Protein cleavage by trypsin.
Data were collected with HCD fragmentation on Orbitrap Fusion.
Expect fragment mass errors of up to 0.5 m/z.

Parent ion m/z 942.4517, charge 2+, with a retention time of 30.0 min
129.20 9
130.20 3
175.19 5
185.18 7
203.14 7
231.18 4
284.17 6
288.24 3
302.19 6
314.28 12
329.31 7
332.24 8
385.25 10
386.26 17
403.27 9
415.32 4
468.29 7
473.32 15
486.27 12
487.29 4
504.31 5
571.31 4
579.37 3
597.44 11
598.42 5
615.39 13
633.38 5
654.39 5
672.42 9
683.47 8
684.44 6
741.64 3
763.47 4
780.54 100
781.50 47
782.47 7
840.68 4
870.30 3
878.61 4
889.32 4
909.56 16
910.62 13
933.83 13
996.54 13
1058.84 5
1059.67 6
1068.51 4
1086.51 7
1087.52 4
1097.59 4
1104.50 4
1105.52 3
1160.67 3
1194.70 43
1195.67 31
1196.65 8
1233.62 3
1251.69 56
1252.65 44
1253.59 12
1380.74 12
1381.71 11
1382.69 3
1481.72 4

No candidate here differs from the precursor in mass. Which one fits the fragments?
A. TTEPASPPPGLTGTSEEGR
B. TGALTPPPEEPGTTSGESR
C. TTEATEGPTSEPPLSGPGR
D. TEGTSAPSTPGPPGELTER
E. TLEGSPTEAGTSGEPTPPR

Candidate C. b and y ions with a match: 6 for A, 2 for B, 21 for C, 3 for D and 2 for E.

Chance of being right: 99%
Annotation:
185.18 → b2-H2O
203.14 → b2
314.28 → b3-H2O
329.31 → y3
332.24 → b3
385.25 → b4-H2O
386.26 → y4
403.27 → b4
473.32 → y5
486.27 → b5-H2O
504.31 → b5
615.39 → b6-H2O
633.38 → b6
672.42 → b7-H2O
683.47 → y7
741.64 → y15 2+
763.47 → y8-NH3
780.54 → y8
781.50 → y8 13C
909.56 → y9
933.83 → prec-H2O 2+
996.54 → y10
1086.51 → b11-H2O
1097.59 → y11
1104.50 → b11
1105.52 → b11 13C
1194.70 → y12
1195.67 → y12 13C
1233.62 → y13-H2O
1251.69 → y13
1252.65 → y13 13C
1380.74 → y14
1381.71 → y14 13C